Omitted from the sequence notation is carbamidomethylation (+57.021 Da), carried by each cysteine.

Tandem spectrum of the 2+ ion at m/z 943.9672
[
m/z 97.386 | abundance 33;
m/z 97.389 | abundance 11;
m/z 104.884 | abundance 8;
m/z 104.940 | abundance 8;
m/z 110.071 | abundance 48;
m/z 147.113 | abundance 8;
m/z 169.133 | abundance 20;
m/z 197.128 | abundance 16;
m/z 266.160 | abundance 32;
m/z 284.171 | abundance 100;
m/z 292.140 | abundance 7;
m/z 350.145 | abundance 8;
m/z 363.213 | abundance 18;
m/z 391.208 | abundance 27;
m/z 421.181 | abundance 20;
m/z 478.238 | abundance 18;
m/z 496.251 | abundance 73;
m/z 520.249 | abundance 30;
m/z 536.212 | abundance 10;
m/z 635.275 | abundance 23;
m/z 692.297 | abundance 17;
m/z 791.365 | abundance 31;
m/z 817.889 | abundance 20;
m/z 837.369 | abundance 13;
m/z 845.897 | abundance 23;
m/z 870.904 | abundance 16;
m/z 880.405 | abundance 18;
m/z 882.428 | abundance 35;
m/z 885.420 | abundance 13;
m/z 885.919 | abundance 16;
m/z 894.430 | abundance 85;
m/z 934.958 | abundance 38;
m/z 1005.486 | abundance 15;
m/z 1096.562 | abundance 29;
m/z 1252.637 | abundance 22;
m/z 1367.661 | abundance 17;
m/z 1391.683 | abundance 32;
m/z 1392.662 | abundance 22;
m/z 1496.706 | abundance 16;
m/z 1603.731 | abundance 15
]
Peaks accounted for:
147.113: y1
284.171: y2
496.251: y4
882.428: y8
1096.562: y10
1252.637: y12
1367.661: y13
1496.706: y14
845.897: y16++
894.430: y17++
197.128: b2
391.208: b4
520.249: b5
635.275: b6
692.297: b7
791.365: b8
1005.486: b10
1391.683: b14
1603.731: b16
870.904: b17++
266.160: y2-H2O
478.238: y4-H2O
885.420: y17-H2O++
885.919: y17-NH3++
169.133: a2
363.213: a4
934.958: precursor-H2O++
292.140: PGH internal
350.145: PDH internal
421.181: PGHE internal
536.212: PGHED internal
110.071: H immonium
Interpretation: VPGHEDGVTISGLEPDHK (confidence 0.99)
Mods: none | Elemental formula: C81H127N23O29 | Cleavages seen: 11 of 17 | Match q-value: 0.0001 | Protein: Tenascin-X (TNXB, P22105) | Measured neutral mass: 1885.920 Da | Order not shown by the fragments: G3-H4, T9-I10, S11-E14, P15-D16

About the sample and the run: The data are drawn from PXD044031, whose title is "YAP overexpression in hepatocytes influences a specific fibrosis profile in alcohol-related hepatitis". Derived from Homo sapiens. Recorded for this sample: material: liver tissue; extract: insoluble fraction (RIPA pellet re-extraction). Enzyme: trypsin. Instrument = Q Exactive Plus; fragmentation = HCD.